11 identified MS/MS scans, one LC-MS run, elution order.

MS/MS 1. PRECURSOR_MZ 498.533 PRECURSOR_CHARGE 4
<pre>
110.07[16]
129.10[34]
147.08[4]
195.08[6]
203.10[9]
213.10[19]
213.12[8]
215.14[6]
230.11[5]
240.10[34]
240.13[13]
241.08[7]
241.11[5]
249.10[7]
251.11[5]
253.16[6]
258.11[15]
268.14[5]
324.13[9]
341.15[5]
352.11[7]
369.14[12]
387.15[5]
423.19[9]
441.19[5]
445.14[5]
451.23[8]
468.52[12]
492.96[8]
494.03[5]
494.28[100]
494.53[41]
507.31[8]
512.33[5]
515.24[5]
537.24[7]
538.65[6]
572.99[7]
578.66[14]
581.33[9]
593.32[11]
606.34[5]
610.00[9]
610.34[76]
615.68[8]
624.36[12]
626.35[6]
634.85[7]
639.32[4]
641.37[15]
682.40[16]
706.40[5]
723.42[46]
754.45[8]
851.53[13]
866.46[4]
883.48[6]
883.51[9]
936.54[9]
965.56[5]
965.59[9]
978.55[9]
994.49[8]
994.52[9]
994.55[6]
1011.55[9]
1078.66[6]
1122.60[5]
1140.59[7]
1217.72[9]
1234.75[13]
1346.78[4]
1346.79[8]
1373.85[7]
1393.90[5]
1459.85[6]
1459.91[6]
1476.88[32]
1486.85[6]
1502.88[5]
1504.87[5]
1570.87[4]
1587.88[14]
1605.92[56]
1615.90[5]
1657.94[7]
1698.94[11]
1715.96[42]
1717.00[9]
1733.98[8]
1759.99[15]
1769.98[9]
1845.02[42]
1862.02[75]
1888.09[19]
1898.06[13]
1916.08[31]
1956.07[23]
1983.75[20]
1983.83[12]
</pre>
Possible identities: {"KEQEIERLNKLLRQHG": "99%"}
Marked peaks: [(110.07, "imm(H)"), (213.10, "y2"), (230.11, "int(EQ-CO)"), (240.10, "int(EQ-H2O)"), (240.13, "b2-H2O"), (241.11, "b2-NH3"), (258.11, "int(EQ)"), (324.13, "y3-NH3"), (341.15, "y3"), (369.14, "int(EQE-H2O)"), (387.15, "int(EQE)"), (492.96, "y12+++"), (494.03, "precursor-H2O++++"), (494.28, "precursor-NH3++++"), (494.53, "precursor-NH3++++ iso1"), (512.33, "int(RLNK)"), (515.24, "b4"), (578.66, "y14+++"), (593.32, "y5-NH3"), (610.34, "y5"), (626.35, "b10-NH3++"), (634.85, "b10++"), (682.40, "y11++"), (706.40, "y6-NH3"), (723.42, "y6"), (851.53, "y7"), (965.56, "y8"), (1078.66, "y9"), (1122.60, "b9-H2O"), (1140.59, "b9"), (1217.72, "y10-NH3"), (1234.75, "y10"), (1346.78, "y11-NH3"), (1459.85, "y12-NH3"), (1476.88, "y12"), (1587.88, "y13-H2O"), (1605.92, "y13"), (1715.96, "y14-H2O"), (1733.98, "y14"), (1845.02, "y15-H2O"), (1888.09, "a15"), (1898.06, "b15-H2O"), (1916.08, "b15")]

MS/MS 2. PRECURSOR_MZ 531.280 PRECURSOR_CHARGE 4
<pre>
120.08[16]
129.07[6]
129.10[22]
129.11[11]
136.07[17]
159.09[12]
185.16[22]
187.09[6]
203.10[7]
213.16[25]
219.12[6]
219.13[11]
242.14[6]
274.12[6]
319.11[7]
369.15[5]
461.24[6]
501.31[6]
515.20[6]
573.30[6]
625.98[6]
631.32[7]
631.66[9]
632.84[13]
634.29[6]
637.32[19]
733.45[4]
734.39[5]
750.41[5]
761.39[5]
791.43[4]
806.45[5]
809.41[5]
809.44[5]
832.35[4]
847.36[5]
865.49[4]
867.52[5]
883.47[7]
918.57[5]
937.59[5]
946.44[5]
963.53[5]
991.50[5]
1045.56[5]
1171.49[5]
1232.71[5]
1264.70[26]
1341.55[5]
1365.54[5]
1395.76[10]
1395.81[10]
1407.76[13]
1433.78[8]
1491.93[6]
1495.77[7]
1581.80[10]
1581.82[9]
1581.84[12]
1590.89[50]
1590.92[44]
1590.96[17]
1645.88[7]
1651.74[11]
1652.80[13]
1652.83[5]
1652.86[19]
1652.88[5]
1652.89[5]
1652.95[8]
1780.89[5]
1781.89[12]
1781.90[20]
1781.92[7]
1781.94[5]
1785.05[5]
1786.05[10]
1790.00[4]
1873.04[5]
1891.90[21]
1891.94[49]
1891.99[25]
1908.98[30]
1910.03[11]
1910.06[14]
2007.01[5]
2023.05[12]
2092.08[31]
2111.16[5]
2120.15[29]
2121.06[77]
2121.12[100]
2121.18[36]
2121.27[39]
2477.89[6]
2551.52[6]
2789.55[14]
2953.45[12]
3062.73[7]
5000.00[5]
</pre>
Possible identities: {"VLQEAWMFYKHTRRKE": "90%"}
Marked peaks: [(120.08, "imm(F)"), (129.11, "imm(R)"), (159.09, "imm(W)"), (185.16, "a2"), (213.16, "b2"), (632.84, "y9++"), (637.32, "y14+++"), (791.43, "y11++"), (809.44, "y6-NH3"), (946.44, "y14-H2O++"), (1264.70, "y9"), (1395.76, "y10"), (1581.80, "y11"), (1652.86, "y12"), (1781.89, "y13"), (1891.94, "y14-H2O"), (1910.03, "y14"), (2023.05, "y15")]

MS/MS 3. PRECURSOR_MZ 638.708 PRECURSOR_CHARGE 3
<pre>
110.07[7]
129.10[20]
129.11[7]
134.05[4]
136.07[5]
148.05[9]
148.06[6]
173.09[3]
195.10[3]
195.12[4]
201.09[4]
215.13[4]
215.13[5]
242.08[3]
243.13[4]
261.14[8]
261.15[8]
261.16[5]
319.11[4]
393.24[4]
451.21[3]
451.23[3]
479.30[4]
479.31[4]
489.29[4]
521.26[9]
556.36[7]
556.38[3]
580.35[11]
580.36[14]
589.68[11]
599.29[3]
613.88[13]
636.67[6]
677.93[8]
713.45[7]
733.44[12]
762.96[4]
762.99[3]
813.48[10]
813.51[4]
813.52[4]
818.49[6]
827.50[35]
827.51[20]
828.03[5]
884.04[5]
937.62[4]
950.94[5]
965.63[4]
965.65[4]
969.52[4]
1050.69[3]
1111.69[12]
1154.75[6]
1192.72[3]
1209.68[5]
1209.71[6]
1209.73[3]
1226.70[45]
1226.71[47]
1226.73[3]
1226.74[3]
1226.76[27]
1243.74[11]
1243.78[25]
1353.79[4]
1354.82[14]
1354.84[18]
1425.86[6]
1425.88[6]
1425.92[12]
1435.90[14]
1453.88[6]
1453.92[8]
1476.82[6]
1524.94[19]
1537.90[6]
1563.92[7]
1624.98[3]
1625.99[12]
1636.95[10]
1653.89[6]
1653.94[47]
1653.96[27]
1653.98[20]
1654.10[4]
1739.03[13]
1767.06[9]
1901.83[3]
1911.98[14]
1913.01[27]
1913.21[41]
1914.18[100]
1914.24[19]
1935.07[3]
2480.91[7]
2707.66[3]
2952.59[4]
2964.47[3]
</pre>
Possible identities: {"LKRTIRTLEDKVAEIE": "90%"}
Marked peaks: [(148.06, "y1"), (243.13, "y2-H2O"), (261.15, "y2"), (556.36, "b9++"), (613.88, "b10++"), (677.93, "b11++"), (762.96, "b13++"), (818.49, "b14-H2O++"), (827.50, "b14++"), (884.04, "b15++"), (965.63, "b8-NH3"), (1111.69, "b9"), (1209.71, "b10-NH3"), (1226.73, "b10"), (1354.82, "b11"), (1435.90, "b12-H2O"), (1453.88, "b12"), (1524.94, "b13"), (1625.99, "a14"), (1636.95, "b14-NH3"), (1653.96, "b14"), (1767.06, "b15")]

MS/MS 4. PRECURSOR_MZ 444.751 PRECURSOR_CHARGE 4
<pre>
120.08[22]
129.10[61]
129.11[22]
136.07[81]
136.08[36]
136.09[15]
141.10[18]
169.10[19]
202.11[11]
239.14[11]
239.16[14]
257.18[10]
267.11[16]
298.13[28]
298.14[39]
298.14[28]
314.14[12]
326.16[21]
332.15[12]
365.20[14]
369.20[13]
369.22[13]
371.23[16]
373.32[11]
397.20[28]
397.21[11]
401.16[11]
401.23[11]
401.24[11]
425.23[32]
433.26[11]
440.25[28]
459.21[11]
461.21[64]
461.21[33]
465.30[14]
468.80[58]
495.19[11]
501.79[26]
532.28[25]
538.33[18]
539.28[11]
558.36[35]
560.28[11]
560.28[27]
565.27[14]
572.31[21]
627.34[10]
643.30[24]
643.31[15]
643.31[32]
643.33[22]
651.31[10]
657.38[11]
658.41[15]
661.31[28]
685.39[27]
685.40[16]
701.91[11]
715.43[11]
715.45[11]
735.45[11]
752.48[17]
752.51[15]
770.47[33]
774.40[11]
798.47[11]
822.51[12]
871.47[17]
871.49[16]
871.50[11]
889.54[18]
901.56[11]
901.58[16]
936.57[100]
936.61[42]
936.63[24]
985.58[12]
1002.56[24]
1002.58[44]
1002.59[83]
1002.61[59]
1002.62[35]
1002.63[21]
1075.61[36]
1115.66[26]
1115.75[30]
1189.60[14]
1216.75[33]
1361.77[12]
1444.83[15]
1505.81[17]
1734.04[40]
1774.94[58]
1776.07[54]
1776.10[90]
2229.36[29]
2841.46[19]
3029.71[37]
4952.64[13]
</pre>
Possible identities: {"YPAEVTITWRKNGKL": "99%"}
Marked peaks: [(136.07, "imm(Y)"), (239.16, "y6+++"), (298.14, "int(PAE)"), (314.14, "b3-H2O"), (332.15, "b3"), (397.21, "int(PAEV)"), (401.23, "int(ITW)"), (440.25, "precursor-H2O++++"), (461.21, "b4"), (501.79, "y8++"), (532.28, "a5"), (538.33, "y14+++"), (558.36, "y9++"), (560.28, "b5"), (643.31, "b6-H2O"), (658.41, "y11++"), (661.31, "b6"), (715.45, "y6"), (774.40, "b7"), (798.47, "y14-NH3++"), (901.56, "y7"), (985.58, "y8-NH3"), (1002.58, "y8"), (1115.66, "y9"), (1216.75, "y10"), (1444.83, "y12")]

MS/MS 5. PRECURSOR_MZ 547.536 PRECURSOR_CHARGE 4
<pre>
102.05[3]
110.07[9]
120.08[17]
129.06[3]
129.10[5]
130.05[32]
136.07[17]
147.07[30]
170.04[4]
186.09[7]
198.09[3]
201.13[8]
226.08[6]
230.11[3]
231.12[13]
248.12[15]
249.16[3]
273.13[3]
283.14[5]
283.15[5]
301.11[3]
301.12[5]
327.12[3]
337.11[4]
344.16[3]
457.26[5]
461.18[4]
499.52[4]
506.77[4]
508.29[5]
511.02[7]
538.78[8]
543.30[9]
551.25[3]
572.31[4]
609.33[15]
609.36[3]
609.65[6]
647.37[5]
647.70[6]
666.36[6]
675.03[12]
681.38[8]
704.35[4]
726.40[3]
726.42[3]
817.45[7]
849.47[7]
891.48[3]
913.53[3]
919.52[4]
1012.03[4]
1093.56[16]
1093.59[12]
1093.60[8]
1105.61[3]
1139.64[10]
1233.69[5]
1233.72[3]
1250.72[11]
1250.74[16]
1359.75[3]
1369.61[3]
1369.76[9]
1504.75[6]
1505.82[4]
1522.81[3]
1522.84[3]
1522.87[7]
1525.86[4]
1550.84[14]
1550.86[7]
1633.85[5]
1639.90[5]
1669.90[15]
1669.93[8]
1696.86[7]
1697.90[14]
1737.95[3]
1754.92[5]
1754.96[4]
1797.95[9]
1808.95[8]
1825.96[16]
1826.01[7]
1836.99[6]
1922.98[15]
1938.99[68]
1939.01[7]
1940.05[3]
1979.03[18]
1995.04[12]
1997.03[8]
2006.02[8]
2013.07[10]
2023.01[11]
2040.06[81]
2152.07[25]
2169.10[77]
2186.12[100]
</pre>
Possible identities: {"GQDRIRPLWKHYFQNTQ": "99%"}
Marked peaks: [(120.08, "imm(F)"), (129.06, "y1-H2O"), (130.05, "y1-NH3"), (136.07, "imm(Y)"), (147.07, "y1"), (186.09, "b2"), (230.11, "y2-H2O"), (248.12, "y2"), (273.13, "a3"), (301.11, "b3"), (344.16, "y3-H2O"), (543.30, "precursor-NH3++++"), (609.33, "b14+++"), (726.40, "b6"), (849.47, "b13++"), (919.52, "b8-NH3"), (1012.03, "b16-H2O++"), (1105.61, "b9-NH3"), (1233.69, "b10-NH3"), (1250.72, "b10"), (1369.76, "b11-H2O"), (1522.84, "a12"), (1550.84, "b12"), (1669.90, "a13"), (1697.90, "b13"), (1797.95, "a14"), (1808.95, "b14-NH3"), (1825.96, "b14"), (1922.98, "b15-NH3"), (1940.05, "b15"), (2023.01, "b16-H2O")]

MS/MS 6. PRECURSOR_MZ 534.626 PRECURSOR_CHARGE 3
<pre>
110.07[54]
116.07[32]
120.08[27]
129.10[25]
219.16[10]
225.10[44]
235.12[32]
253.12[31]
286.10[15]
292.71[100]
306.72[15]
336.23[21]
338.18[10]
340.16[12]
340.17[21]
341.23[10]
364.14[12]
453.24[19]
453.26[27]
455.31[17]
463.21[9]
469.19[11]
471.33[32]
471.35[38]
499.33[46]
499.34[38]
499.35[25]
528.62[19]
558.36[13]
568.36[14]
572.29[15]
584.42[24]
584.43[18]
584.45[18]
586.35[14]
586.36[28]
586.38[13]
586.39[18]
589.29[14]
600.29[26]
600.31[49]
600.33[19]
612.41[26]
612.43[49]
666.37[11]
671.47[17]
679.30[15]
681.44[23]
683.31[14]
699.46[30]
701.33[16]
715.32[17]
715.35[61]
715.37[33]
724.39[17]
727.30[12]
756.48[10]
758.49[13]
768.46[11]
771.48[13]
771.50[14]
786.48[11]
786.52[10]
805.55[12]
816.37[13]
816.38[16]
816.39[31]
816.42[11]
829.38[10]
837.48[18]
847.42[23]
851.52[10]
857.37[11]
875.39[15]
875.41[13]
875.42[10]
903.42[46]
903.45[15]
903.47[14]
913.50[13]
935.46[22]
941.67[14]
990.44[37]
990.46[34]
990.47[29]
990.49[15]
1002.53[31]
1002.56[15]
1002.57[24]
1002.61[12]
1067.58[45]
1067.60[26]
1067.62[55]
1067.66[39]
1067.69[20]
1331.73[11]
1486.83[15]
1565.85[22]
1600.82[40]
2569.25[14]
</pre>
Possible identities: {"RKTLISSTDFLSHP": "99%"}
Marked peaks: [(110.07, "imm(H)"), (116.07, "y1"), (120.08, "imm(F)"), (235.12, "y2-H2O"), (253.12, "y2"), (306.72, "b5++"), (338.18, "int(LSH)"), (340.16, "y3"), (341.23, "b6-H2O++"), (453.24, "y4"), (499.34, "b4"), (528.62, "precursor-H2O+++"), (584.42, "a5"), (600.31, "y5"), (612.43, "b5"), (666.37, "b12-H2O++"), (671.47, "a6"), (681.44, "b6-H2O"), (699.46, "b6"), (715.35, "y6"), (758.49, "a7"), (768.46, "b7-H2O"), (786.48, "b7"), (816.39, "y7"), (903.42, "y8"), (990.46, "y9"), (1002.56, "b9"), (1331.73, "b12-H2O"), (1486.83, "b13")]

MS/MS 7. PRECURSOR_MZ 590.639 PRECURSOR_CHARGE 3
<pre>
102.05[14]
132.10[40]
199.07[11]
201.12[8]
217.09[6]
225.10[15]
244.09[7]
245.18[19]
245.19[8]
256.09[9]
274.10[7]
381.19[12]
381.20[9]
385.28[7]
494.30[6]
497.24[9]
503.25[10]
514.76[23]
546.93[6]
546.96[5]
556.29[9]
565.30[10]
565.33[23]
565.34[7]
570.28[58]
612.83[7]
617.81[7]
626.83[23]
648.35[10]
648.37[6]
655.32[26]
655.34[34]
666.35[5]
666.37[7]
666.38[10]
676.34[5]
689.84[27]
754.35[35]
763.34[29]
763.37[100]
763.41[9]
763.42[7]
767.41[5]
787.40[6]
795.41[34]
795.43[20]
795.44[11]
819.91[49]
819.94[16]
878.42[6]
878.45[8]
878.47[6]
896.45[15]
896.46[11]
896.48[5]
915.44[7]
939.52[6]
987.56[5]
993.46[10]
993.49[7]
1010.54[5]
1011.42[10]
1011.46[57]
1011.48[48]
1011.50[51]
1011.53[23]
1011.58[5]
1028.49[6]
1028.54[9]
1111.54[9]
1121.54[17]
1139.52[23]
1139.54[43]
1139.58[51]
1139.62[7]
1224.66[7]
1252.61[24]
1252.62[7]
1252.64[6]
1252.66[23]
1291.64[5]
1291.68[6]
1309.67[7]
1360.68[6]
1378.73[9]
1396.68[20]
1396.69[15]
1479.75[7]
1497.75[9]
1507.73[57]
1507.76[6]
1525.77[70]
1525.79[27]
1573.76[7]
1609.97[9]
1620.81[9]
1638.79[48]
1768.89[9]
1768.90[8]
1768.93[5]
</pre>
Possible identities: {"SHRIATETDQIGSEII": "99%"}
Marked peaks: [(102.05, "imm(E)"), (132.10, "y1"), (199.07, "int(TD-H2O)"), (217.09, "int(TD)"), (225.10, "b2"), (244.09, "int(DQ)"), (245.18, "y2"), (274.10, "int(GSE)"), (381.20, "b3"), (494.30, "b4"), (497.24, "b9-H2O++"), (565.33, "b5"), (570.28, "b10++"), (617.81, "b11-H2O++"), (626.83, "b11++"), (648.35, "b6-H2O"), (655.32, "b12++"), (666.37, "b6"), (689.84, "b13-H2O++"), (754.35, "b14-H2O++"), (763.37, "b14++"), (767.41, "a7"), (795.41, "b7"), (819.91, "b15++"), (878.45, "b8-H2O"), (896.46, "b8"), (993.46, "b9-H2O"), (1011.48, "b9"), (1111.54, "a10"), (1121.54, "b10-H2O"), (1139.54, "b10"), (1252.62, "b11"), (1291.64, "b12-H2O"), (1309.67, "b12"), (1396.68, "b13"), (1497.75, "a14"), (1507.73, "b14-H2O"), (1525.77, "b14"), (1620.81, "b15-H2O"), (1638.79, "b15")]

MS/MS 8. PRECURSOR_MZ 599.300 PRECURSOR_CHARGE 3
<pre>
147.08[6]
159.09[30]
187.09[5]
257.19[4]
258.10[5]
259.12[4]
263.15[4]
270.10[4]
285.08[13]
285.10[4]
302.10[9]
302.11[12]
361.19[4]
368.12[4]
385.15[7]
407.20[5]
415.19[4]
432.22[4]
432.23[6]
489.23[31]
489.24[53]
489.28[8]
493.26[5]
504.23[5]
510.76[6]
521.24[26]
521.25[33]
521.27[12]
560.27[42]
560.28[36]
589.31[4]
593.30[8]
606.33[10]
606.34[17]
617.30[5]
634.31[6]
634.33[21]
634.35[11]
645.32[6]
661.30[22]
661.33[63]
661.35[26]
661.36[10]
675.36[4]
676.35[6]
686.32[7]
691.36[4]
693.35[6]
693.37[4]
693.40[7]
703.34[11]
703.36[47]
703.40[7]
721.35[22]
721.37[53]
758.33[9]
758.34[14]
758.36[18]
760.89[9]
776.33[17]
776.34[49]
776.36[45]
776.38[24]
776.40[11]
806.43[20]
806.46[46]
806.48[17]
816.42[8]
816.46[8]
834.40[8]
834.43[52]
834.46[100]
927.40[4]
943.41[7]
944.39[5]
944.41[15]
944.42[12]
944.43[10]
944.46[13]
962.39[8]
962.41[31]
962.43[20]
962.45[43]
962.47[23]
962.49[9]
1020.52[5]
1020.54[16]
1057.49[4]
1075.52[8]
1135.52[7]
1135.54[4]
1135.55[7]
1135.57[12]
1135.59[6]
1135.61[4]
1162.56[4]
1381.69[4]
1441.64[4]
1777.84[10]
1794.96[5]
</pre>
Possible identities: {"RSYNISIWDTAGREQ": "99%"}
Marked peaks: [(147.08, "y1"), (258.10, "y2-H2O"), (361.19, "b6++"), (407.20, "b3"), (415.19, "y3-NH3"), (432.22, "y3"), (489.24, "y4"), (493.26, "a4"), (504.23, "b4-NH3"), (510.76, "b8++"), (521.25, "b4"), (560.28, "y5"), (593.30, "precursor-H2O+++"), (606.34, "a5"), (617.30, "b5-NH3"), (634.33, "b5"), (645.32, "b11-H2O++"), (661.33, "y6"), (693.37, "a6"), (703.36, "b6-H2O"), (721.37, "b6"), (758.34, "y7-H2O"), (760.89, "b13++"), (776.36, "y7"), (806.46, "a7"), (816.42, "b7-H2O"), (834.46, "b7"), (944.42, "y8-H2O"), (962.43, "y8"), (1020.52, "b8"), (1057.49, "y9-H2O"), (1075.52, "y9"), (1135.55, "b9"), (1162.56, "y10")]

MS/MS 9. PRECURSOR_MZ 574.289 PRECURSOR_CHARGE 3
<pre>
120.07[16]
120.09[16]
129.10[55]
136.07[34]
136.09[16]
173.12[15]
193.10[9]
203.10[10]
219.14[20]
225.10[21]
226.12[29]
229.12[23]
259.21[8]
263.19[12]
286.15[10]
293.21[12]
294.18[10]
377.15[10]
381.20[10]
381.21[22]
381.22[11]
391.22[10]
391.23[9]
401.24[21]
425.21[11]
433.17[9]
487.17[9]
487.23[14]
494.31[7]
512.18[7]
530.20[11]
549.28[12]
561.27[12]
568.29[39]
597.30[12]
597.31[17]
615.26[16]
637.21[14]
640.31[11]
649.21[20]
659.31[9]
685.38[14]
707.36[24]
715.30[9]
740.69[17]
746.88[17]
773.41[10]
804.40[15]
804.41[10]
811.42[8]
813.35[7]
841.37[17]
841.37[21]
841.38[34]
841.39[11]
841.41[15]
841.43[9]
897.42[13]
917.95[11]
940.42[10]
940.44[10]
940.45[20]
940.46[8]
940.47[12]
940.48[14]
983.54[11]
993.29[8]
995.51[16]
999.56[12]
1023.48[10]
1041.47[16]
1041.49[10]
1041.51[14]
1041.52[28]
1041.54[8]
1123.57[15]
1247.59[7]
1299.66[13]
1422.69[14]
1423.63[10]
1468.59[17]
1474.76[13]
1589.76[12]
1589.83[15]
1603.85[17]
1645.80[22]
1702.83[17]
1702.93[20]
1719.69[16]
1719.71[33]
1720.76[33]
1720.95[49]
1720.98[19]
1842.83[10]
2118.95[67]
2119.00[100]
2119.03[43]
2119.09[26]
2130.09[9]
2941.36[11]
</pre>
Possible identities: {"LDKVSHTVEDCLSFK": "90%"}
Marked peaks: [(129.10, "y1-H2O"), (229.12, "b2"), (294.18, "y2"), (381.21, "y3"), (391.22, "b7++"), (494.31, "y4"), (568.29, "precursor-H2O+++"), (597.30, "y5"), (746.88, "y13++"), (804.40, "y14++"), (841.37, "y7"), (940.44, "y8"), (1023.48, "y9-H2O"), (1041.49, "y9"), (1247.59, "y11-H2O"), (1589.76, "y14-H2O")]

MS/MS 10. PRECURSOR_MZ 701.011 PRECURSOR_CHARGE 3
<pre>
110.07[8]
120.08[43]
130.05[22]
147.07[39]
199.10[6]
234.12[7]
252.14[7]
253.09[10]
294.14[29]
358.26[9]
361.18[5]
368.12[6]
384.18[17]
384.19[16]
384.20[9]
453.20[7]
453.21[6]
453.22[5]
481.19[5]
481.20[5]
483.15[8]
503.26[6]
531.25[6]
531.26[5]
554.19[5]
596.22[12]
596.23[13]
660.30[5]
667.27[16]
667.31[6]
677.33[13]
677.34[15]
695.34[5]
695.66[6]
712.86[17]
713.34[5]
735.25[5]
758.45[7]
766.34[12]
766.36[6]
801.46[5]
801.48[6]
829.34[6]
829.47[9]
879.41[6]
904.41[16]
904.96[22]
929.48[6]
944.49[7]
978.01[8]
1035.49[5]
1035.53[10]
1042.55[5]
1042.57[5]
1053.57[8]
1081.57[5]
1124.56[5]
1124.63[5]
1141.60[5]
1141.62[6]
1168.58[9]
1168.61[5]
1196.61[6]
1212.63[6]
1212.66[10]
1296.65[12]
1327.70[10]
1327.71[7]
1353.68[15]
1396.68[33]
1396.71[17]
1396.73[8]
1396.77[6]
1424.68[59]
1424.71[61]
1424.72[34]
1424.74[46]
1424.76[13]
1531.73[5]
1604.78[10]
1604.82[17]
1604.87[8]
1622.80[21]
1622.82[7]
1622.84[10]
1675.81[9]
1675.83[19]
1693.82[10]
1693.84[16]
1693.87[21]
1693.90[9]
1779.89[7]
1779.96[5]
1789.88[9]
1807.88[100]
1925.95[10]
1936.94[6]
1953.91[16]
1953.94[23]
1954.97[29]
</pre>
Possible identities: {"IDDHDAVLRFNGAPTANFQ": "99%"}
Marked peaks: [(110.07, "imm(H)"), (120.08, "imm(F)"), (130.05, "y1-NH3"), (147.07, "y1"), (199.10, "int(PT)"), (253.09, "int(DH)"), (294.14, "y2"), (368.12, "int(DDH)"), (384.19, "int(PTAN)"), (453.21, "a4"), (481.20, "b4"), (483.15, "int(DDHD)"), (531.26, "int(PTANF)"), (596.23, "b5"), (660.30, "y6-NH3"), (667.27, "b6"), (677.33, "y6"), (695.34, "precursor-NH3+++"), (712.86, "b13++"), (766.34, "b7"), (879.41, "b8"), (904.41, "b17++"), (978.01, "b18++"), (1035.53, "b9"), (1296.65, "b11"), (1353.68, "b12"), (1396.71, "a13"), (1424.71, "b13"), (1604.78, "b15-H2O"), (1622.80, "b15"), (1675.81, "b16-H2O"), (1693.82, "b16"), (1779.89, "a17"), (1789.88, "b17-H2O"), (1807.88, "b17"), (1936.94, "b18-H2O"), (1954.97, "b18")]

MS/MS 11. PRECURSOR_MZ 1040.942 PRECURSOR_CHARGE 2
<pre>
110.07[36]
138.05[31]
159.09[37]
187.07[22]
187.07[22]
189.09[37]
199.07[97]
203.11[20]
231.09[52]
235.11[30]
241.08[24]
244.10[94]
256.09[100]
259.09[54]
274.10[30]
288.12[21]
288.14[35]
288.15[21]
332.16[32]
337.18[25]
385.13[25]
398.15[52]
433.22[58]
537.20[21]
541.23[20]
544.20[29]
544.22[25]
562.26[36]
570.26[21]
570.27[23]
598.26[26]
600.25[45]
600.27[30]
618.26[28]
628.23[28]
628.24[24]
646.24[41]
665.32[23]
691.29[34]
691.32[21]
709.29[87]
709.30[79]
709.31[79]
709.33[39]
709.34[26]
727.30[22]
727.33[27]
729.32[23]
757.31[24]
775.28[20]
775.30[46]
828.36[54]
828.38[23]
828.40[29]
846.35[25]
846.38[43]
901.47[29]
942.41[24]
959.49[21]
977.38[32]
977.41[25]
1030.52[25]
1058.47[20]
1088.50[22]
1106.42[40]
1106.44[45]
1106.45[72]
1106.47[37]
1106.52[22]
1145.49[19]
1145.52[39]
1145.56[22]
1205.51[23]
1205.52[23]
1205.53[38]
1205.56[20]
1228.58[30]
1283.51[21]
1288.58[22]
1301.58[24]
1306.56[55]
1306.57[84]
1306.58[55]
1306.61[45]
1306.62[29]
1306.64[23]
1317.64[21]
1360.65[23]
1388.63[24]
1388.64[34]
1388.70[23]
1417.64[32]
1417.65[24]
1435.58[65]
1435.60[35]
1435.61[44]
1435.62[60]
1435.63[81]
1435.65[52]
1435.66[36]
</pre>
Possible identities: {"DTGEGWETVEMHPAYTEE": "99%"}
Marked peaks: [(110.07, "imm(H)"), (189.09, "a2"), (199.07, "b2-H2O"), (244.10, "int(GEG)"), (256.09, "b3-H2O"), (259.09, "y2-H2O"), (274.10, "b3"), (288.12, "int(TGE)"), (332.16, "int(PAY)"), (385.13, "b4-H2O"), (398.15, "int(EMH)"), (541.23, "y4"), (562.26, "int(PAYTE)"), (628.24, "b6-H2O"), (646.24, "b6"), (691.29, "y6-H2O"), (709.30, "y6"), (775.30, "b7"), (828.36, "y7-H2O"), (846.35, "y7"), (977.41, "y8"), (1106.45, "y9"), (1205.51, "y10"), (1288.58, "y11-H2O"), (1306.56, "y11"), (1417.64, "y12-H2O"), (1435.61, "y12")]

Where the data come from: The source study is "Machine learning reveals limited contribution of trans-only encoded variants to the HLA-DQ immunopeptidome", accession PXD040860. Sample organism: Homo sapiens. Sample conditions: run type: fraction series; strain: IHW09060; material: HLA-homozygous B lymphoblastoid cells; medium: RPMI with 15% fetal bovine serum and sodium pyruvate; extract: HLA-DQ-bound peptides (SPVL3 antibody affinity eluate); fraction: RP-HPLC fraction 21. No enzymatic digestion preceded the measurement of these peptides. The experiment used TripleTOF 5600 as its mass spectrometer.